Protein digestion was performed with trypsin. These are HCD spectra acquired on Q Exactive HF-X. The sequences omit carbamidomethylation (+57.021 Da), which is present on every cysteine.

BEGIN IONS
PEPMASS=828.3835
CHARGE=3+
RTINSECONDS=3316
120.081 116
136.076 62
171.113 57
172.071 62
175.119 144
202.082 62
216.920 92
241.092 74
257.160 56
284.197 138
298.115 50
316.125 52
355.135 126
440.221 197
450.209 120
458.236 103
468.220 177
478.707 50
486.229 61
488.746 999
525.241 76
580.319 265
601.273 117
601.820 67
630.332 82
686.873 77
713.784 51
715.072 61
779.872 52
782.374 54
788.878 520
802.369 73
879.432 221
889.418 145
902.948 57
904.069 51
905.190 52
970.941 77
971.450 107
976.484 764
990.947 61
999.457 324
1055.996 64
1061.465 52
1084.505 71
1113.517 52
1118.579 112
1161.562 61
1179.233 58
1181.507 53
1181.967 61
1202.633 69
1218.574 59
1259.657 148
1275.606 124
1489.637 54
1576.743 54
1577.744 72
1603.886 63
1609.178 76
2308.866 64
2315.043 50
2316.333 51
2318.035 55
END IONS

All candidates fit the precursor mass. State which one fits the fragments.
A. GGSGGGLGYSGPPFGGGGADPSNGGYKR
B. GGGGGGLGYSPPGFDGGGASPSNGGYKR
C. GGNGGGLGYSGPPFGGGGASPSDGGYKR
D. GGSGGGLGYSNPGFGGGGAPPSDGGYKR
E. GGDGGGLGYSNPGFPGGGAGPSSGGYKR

D, that is, GGSGGGLGYSNPGFGGGGAPPSDGGYKR. Counting the matched b and y ions gives 10 for A, 3 for B, 6 for C, 21 for D and 2 for E.

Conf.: secure
Ions assigned: 120.08 immonium F, 136.08 immonium Y, 171.11 int. GL, 172.07 int. GGG, 175.12 y1, 202.08 b3, 241.09 b4-H2O, 298.12 b5-H2O, 316.13 b5, 355.14 b6-H2O, 440.22 y8++, 458.24 a7, 468.22 b7-H2O, 486.23 b7, 488.75 y9++, 525.24 b8-H2O, 580.32 y5, 779.87 y17-H2O++, 782.37 y7, 788.88 y17++, 879.43 y8, 889.42 y19++, 970.94 y20++, 971.45 y20++ 13C, 976.48 y9, 990.95 y21-NH3++, 999.46 y21++, 1056.00 y22++, 1061.47 b13, 1084.51 y23++, 1161.56 y12, 1218.57 y13, 1275.61 y14, 1489.64 b19-H2O, 1576.74 y17, 1577.74 y17 13C